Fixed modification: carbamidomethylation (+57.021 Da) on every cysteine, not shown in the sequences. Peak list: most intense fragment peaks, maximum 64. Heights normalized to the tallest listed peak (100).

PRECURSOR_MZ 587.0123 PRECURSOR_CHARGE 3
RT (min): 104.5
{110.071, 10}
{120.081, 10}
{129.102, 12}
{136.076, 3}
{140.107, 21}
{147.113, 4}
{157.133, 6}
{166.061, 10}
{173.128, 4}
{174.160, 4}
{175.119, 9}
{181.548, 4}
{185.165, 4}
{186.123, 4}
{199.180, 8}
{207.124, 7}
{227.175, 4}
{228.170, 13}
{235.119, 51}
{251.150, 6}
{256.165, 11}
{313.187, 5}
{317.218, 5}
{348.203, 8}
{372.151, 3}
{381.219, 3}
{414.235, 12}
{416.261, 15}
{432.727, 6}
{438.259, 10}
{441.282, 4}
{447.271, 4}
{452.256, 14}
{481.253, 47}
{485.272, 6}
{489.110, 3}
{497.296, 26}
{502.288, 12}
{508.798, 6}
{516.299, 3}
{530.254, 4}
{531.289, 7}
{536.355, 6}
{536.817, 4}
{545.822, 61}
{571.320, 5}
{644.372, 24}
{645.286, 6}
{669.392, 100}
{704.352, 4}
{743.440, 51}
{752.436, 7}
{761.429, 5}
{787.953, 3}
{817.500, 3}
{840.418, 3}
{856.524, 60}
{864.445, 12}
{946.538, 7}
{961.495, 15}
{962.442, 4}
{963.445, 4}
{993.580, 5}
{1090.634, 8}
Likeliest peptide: K(prop)AGKLDPHLVLDQLR
ID confidence: fairly high
Modified residues: propionylation on K1
Share of listed intensity explained: 68%
Bonds covered: 12 of 14
From protein: Myosin-9 (MYH9, P35579)
Precursor neutral mass: 1758.015 Da
Residues the ladder does not order: L5-D6, Q13-L14
Fragment annotation:
Imm-H	110.071
a1	157.133
y1	175.119
int GK	186.123
int PH-CO	207.124
a2	228.170
int PH	235.119
int HL	251.150
b2	256.165
b3	313.187
int PHL	348.203
int GKLD	414.235
y3	416.261
b4	441.282
int PHLV	447.271
b8^2+	452.256
y8^2+	497.296
b9^2+	508.798
y4	531.289
b5-H2O	536.355
y9-H2O^2+	536.817
y9^2+	545.822
y5	644.372
b6	669.392
y6	743.440
y13^2+	752.436
y14^2+	787.953
y7	856.524
y8	993.580
y9	1090.634

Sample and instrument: The study's record names Escherichia coli and Homo sapiens. Sample conditions: strain: A549; material: cells; treatment: 4% formaldehyde fixation; dose: 1 mM labeling reagent; time: 30 min labeling; medium: Ham's F-12K with 10% FBS. Proteins were cut into peptides with trypsin. Which instrument and fragmentation? Orbitrap Eclipse and HCD.